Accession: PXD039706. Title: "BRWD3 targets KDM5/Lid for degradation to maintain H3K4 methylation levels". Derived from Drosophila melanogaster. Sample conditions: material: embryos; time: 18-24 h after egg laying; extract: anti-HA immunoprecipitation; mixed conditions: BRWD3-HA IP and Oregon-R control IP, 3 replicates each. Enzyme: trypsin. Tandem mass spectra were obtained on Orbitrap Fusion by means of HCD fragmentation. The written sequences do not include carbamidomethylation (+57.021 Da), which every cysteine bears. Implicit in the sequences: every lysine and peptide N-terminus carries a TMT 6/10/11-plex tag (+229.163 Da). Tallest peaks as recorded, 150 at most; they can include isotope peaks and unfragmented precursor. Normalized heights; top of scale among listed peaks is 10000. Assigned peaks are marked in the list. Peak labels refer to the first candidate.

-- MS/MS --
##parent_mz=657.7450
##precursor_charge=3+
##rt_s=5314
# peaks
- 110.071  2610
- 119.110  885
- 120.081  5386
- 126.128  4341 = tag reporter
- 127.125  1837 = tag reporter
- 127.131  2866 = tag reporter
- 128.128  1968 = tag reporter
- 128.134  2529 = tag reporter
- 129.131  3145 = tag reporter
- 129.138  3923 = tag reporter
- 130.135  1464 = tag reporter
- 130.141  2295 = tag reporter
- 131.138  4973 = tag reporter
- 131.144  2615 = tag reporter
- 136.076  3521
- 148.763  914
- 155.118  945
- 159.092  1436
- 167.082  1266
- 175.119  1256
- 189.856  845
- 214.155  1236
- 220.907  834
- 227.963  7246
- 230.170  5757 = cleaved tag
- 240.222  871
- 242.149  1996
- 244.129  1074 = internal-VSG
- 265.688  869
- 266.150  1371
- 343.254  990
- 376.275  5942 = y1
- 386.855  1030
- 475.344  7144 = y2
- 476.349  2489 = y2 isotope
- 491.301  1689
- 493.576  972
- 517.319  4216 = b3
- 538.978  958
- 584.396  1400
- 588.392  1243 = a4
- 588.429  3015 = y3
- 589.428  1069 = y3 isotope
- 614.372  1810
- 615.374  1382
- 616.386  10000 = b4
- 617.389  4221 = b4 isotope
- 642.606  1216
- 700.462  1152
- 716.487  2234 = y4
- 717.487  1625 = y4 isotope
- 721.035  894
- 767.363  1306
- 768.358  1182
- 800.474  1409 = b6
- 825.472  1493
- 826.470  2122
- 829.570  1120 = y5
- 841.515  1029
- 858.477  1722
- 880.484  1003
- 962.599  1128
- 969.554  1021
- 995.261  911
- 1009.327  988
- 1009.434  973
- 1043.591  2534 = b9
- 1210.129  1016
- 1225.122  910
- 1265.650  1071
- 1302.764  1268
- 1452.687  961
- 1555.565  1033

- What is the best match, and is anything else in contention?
  SSLVPSVSGVLQIVK
Confidence: confident, 99%